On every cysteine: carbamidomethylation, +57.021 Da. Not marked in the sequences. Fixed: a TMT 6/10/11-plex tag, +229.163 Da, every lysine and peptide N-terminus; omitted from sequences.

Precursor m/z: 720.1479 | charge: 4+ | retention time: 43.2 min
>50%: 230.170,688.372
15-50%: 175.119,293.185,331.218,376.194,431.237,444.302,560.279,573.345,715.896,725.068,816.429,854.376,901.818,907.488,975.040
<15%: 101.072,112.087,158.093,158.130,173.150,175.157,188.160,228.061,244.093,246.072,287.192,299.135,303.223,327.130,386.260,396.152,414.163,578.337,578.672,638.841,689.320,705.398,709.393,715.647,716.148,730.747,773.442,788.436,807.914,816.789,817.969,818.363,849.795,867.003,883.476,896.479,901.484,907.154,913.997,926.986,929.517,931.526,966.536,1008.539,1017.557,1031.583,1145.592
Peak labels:
| m/z | ion |
|---|---|
| 101.072 | imm. Q |
| 112.087 | imm. R-NH3 |
| 158.093 | y1-NH3 |
| 175.119 | y1 |
| 230.170 | cleaved tag |
| 244.093 | internal-DQ |
| 303.223 | a1 |
| 331.218 | b1 |
| 431.237 | y3 |
| 444.302 | b2 |
| 560.279 | y4 |
| 573.345 | b3 |
| 578.337 | y10+++ |
| 578.672 | y10+++ isotope |
| 638.841 | y8++ |
| 688.372 | b4 |
| 689.320 | y5 |
| 715.647 | p-H2O++++ |
| 715.896 | p-NH3++++ |
| 716.148 | p-NH3++++ isotope |
| 730.747 | y14+++ |
| 773.442 | b14+++ |
| 788.436 | a5 |
| 816.429 | b5 |
| 818.363 | y6 |
| 849.795 | y17+++ |
| 867.003 | y10++ |
| 929.517 | b6 |
| 931.526 | y11++ |
| 966.536 | y12-NH3++ |
| 975.040 | y12++ |
| 1031.583 | y13++ |
| 1145.592 | b8 |
Peptide call: TLEDQLSEVKTKEEEQQR
Reliability: secure, 99%
Competing matches: none
PTMs: only the fixed ones; Elemental formula: C114[13C]12H212N29[15N]3O43; Theoretical neutral mass: 2876.5700 Da; Precursor mass error: -2.6 ppm; Bonds covered: 14 of 17

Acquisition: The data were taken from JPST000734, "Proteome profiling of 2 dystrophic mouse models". The sample comes from Mus musculus. Experimental condition: strain: C57BL/6 background; material: tibialis anterior muscle; health: mixed: healthy and Duchenne muscular dystrophy models; time: 16 weeks of age; multiplexed genotypes: wild type, mdx, mdx52 (3 mice each); fraction: IEF fraction 43. The protein sample was treated with trypsin for digestion. Instrument: Q Exactive; fragmentation: HCD.